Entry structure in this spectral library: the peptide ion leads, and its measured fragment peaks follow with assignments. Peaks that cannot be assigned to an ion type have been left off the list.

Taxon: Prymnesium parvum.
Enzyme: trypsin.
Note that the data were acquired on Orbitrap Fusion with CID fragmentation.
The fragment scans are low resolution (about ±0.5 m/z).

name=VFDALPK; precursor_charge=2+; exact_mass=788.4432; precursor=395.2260
ProductMz, intensity, Ion
120.1, 11, imm F
219.1, 64, a2
244.1, 10, y2
247.1, 48, b2
357.3, 3, y3
362.2, 4, b3
428.3, 7, y4
543.4, 100, y5
544.3, 43, y5 iso1
546.3, 5, b5
547.3, 3, b5 iso1
690.5, 22, y6
Confidence: 99%

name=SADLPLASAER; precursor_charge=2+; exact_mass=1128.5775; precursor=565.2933
ProductMz, intensity, Ion
175.1, 6, y1
274.1, 31, b3
359.2, 22, a4
369.2, 7, b4-H2O
375.2, 6, y3
387.1, 38, b4
462.3, 14, y4
556.2, 26, prec-H2O(2+)
668.4, 8, b7
743.4, 100, y7
744.4, 27, y7 iso1
856.4, 8, y8
955.4, 7, b10
971.6, 9, y9
972.6, 6, y9 iso1
Confidence: 98%